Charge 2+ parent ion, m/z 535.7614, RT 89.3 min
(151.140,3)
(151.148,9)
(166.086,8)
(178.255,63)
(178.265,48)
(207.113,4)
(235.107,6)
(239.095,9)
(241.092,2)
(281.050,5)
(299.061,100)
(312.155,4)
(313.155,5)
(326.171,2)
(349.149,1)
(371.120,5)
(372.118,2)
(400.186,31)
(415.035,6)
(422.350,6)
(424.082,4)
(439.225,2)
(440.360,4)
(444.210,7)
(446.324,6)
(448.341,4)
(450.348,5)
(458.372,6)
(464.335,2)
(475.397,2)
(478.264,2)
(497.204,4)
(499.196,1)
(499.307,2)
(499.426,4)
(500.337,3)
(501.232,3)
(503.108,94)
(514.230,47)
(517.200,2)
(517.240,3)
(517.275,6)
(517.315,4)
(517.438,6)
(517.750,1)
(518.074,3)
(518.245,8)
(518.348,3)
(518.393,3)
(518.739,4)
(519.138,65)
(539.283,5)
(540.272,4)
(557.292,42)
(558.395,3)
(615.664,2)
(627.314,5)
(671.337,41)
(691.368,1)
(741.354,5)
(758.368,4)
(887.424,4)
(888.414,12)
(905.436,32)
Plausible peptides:
1) DTINLNSFF (prob. 0.99)
Formula: C49H71N11O16 | Error: +0.2 ppm | Intensity explained: 33% | Protein match: E3 ubiquitin-protein ligase RNF213 (RNF213, Q63HN8)
Peaks accounted for: 166.086 [y1]; 313.155 [y2]; 400.186 [y3]; 514.230 [y4]; 627.314 [y5]; 741.354 [y6]; 444.210 [b4]; 557.292 [b5]; 671.337 [b6]; 758.368 [b7]; 905.436 [b8]; 497.204 [y4-NH3]; 312.155 [b3-H2O]; 539.283 [b5-H2O]; 540.272 [b5-NH3]; 887.424 [b8-H2O]; 888.414 [b8-NH3]; 349.149 [int NSF]

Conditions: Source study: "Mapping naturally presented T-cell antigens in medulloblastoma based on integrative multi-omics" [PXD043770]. The sample originates from Homo sapiens. Digestion protocol: none (no protease). Spectra from Orbitrap Fusion Lumos, fragmentation method CID.